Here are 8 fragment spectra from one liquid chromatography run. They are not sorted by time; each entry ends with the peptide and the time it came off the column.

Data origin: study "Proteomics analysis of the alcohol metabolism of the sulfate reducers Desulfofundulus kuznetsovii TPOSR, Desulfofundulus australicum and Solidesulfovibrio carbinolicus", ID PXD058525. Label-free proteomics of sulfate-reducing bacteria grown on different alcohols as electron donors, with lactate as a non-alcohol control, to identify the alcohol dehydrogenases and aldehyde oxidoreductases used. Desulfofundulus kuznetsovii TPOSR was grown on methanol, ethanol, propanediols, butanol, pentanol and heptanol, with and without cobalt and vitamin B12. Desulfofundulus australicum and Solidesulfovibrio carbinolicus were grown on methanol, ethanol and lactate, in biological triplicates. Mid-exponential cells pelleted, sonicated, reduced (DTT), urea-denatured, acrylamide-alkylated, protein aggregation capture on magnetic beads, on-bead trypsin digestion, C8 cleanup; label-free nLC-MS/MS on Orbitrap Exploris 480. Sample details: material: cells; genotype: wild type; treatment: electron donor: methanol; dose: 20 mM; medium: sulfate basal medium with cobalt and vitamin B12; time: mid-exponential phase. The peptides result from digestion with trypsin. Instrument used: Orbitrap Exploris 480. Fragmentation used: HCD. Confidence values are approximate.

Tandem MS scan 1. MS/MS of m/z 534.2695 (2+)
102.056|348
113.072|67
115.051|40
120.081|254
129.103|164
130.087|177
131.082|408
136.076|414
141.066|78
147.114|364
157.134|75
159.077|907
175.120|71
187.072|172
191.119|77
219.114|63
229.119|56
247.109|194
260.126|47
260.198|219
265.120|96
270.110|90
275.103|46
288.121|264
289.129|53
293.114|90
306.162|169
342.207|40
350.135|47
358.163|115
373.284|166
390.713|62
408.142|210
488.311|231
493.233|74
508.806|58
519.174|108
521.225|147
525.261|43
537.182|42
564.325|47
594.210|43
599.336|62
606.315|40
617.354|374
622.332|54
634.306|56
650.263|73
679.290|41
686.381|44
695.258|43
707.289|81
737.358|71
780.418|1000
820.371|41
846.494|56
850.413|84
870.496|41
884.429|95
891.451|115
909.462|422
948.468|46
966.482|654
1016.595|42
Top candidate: TGEYEDLIK
Match probability: 99%
Matched peaks: 102.056: Imm-E, 129.103: y1-H2O, 130.087: y1-NH3, 131.082: a2, 136.076: Imm-Y, 141.066: b2-H2O, 147.114: y1, 159.077: b2, 187.072: internal GE, 229.119: internal DL, 260.126: a3, 260.198: y2, 265.120: internal EY-CO, 270.110: b3-H2O, 275.103: internal EY-H2O, 288.121: b3, 293.114: internal EY, 342.207: internal DLI, 350.135: internal GEY, 358.163: internal EDL, 373.284: y3, 390.713: y6²⁺, 408.142: internal YED, 488.311: y4, 521.225: internal YEDL, 525.261: parent-H2O²⁺, 537.182: internal EYED, 617.354: y5, 695.258: b6, 780.418: y6, 891.451: y7-H2O, 909.462: y7, 948.468: y8-H2O, 966.482: y8
Eluted at 30.8 min

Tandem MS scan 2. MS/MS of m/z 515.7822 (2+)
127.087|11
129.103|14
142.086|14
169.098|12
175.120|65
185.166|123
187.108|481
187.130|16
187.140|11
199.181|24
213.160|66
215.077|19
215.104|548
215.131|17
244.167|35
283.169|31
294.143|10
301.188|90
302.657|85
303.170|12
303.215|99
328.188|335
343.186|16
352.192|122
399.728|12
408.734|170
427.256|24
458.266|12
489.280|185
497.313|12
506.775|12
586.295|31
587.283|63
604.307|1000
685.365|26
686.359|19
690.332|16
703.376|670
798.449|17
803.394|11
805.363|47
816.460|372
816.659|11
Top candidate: DVLVN(+0.98)GEKR
Match probability: 99%
Matched peaks: 175.120: y1, 185.166: internal VL-CO, 187.108: a2, 213.160: internal VL, 215.104: b2, 294.143: y5-NH3²⁺, 302.657: y5²⁺, 303.215: y2, 328.188: b3, 343.186: y6-H2O²⁺, 352.192: y6²⁺, 399.728: y7-H2O²⁺, 408.734: y7²⁺, 427.256: b4, 458.266: y8²⁺, 489.280: y4, 506.775: parent-H2O²⁺, 586.295: y5-H2O, 587.283: y5-NH3, 604.307: y5, 685.365: y6-H2O, 703.376: y6, 798.449: y7-H2O, 816.460: y7
Eluted at 11.6 min

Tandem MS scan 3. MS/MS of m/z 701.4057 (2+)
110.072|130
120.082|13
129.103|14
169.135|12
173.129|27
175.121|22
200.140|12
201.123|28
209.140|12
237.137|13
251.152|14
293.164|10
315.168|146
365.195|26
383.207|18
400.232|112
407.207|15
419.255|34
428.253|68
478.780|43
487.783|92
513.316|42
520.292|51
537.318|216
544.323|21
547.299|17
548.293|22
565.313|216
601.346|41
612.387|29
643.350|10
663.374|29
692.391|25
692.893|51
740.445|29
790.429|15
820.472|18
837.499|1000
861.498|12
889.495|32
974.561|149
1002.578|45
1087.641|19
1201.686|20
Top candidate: SLNLHPQVIPAGR
Match probability: 99%
Matched peaks: 110.072: Imm-H, 173.129: a2, 175.121: y1, 201.123: b2, 251.152: internal LH, 315.168: b3, 365.195: internal NLH, 383.207: y4-NH3, 400.232: y4, 419.255: y8²⁺, 428.253: b4, 487.783: y9²⁺, 513.316: y5, 537.318: a5, 544.323: y10²⁺, 547.299: b5-H2O, 565.313: b5, 601.346: y11²⁺, 612.387: y6, 692.893: parent-NH3²⁺, 740.445: y7, 790.429: b7, 820.472: y8-NH3, 837.499: y8, 861.498: a8, 889.495: b8, 974.561: y9, 1002.578: b9, 1087.641: y10, 1201.686: y11
Eluted at 22.0 min

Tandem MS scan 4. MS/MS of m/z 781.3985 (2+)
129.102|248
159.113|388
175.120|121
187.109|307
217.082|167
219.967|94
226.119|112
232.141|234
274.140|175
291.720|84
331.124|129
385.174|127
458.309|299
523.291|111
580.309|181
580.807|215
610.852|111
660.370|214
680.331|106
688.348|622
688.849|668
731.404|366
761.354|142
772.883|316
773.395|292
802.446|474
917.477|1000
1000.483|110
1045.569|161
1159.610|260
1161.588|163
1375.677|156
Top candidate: SVSENKDAASN(+0.98)LIGR
Match probability: 98%
Matched peaks: 159.113: a2, 175.120: y1, 187.109: b2, 217.082: internal SE, 232.141: y2, 274.140: b3, 331.124: internal SEN, 385.174: b4-H2O, 458.309: y4, 523.291: y10²⁺, 580.309: y11²⁺, 580.807: y11²⁺+i, 660.370: y6, 688.348: y13²⁺, 688.849: y13²⁺+i, 731.404: y7, 772.883: parent-NH3²⁺, 802.446: y8, 917.477: y9, 1045.569: y10, 1159.610: y11, 1375.677: y13
Eluted at 17.6 min

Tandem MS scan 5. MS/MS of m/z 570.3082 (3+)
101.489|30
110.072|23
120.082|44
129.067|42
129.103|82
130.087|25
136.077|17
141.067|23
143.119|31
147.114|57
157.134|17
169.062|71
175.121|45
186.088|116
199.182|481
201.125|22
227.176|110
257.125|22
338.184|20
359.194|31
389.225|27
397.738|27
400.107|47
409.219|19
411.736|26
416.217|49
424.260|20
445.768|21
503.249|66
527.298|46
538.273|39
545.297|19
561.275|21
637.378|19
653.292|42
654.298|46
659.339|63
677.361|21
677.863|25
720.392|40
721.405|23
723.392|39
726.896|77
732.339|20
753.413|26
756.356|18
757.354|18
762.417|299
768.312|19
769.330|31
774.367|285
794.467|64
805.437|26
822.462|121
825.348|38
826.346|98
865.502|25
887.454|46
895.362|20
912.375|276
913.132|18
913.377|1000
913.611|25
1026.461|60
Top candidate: GQAVRPNVIN(+0.98)GVSGPDK
Match probability: 99%
Matched peaks: 129.103: y1-H2O, 130.087: y1-NH3, 147.114: y1, 169.062: b2-NH3, 186.088: b2, 257.125: b3, 338.184: b4-H2O, 359.194: y3, 411.736: b8²⁺, 416.217: y4, 424.260: internal PNVI, 503.249: y5, 545.297: b11-H2O²⁺, 659.339: y7, 677.361: y13²⁺, 677.863: y13²⁺+i, 723.392: b7, 726.896: y14²⁺, 753.413: y15-H2O²⁺, 756.356: y8-H2O, 762.417: y15²⁺, 774.367: y8, 794.467: a8, 805.437: b8-NH3, 822.462: b8, 887.454: y9
Eluted at 16.4 min

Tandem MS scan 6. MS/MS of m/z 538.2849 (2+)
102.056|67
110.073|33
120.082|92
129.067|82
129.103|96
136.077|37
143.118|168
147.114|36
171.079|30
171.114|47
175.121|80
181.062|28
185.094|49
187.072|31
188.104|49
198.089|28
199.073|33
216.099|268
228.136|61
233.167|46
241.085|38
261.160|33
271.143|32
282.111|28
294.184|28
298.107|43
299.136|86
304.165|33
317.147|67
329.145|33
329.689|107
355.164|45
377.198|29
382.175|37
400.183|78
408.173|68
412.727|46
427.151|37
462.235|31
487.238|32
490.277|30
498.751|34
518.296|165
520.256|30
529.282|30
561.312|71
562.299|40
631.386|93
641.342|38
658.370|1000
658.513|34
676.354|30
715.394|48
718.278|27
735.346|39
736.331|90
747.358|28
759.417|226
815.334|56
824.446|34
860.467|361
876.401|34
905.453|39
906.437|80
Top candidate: TNTTPALW(+15.99)R
Match probability: 90%
Matched peaks: 175.121: y1, 188.104: a2, 198.089: b2-H2O, 199.073: b2-NH3, 216.099: b2, 299.136: b3-H2O, 317.147: b3, 329.689: y5²⁺, 377.198: y2, 400.183: b4-H2O, 490.277: y3, 529.282: parent-H2O²⁺, 561.312: y4, 641.342: y5-NH3, 658.370: y5, 759.417: y6, 860.467: y7
Eluted at 20.3 min

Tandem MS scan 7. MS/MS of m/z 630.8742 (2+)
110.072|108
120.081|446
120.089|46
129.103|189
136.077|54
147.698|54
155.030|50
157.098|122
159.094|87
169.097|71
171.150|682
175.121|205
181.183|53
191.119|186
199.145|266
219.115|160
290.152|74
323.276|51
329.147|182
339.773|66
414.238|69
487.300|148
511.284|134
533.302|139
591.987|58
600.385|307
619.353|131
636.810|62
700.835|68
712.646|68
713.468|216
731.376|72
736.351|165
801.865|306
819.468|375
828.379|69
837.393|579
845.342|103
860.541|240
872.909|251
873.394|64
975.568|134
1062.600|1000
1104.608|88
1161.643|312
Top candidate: VVSN(+0.98)FIIQALR
Match probability: 99%
Matched peaks: 120.081: Imm-F, 171.150: a2, 175.121: y1, 199.145: b2, 487.300: y4, 600.385: y5, 713.468: y6, 860.541: y7, 975.568: y8, 1062.600: y9
Eluted at 40.3 min

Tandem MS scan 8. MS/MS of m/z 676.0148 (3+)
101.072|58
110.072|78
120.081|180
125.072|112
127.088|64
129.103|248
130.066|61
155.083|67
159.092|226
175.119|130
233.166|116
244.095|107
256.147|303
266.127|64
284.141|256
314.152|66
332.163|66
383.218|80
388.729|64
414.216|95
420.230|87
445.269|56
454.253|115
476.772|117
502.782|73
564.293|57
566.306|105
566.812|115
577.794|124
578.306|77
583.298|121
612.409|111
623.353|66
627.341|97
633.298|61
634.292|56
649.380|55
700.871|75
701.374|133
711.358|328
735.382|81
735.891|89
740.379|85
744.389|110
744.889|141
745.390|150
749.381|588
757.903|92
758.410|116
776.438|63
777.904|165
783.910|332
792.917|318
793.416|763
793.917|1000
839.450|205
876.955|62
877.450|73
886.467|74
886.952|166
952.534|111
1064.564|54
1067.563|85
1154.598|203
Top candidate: TGPWPSFVSDIKQEAAHR
Match probability: 99%
Matched peaks: 101.072: Imm-Q, 110.072: Imm-H, 120.081: Imm-F, 159.092: Imm-W, 175.119: y1, 314.152: internal PSF-H2O, 332.163: internal PSF, 383.218: y3, 420.230: y7²⁺, 454.253: y4, 476.772: y8²⁺, 577.794: y10²⁺, 583.298: y5, 627.341: y11²⁺, 700.871: y12²⁺, 711.358: y6, 735.382: y13-H2O²⁺, 744.389: y13²⁺, 744.889: y13²⁺+i, 745.390: y13²⁺+2i, 783.910: y14-H2O²⁺, 792.917: y14²⁺, 839.450: y7, 876.955: y15-H2O²⁺, 877.450: y15-NH3²⁺, 952.534: y8, 1067.563: y9, 1154.598: y10
Eluted at 39.6 min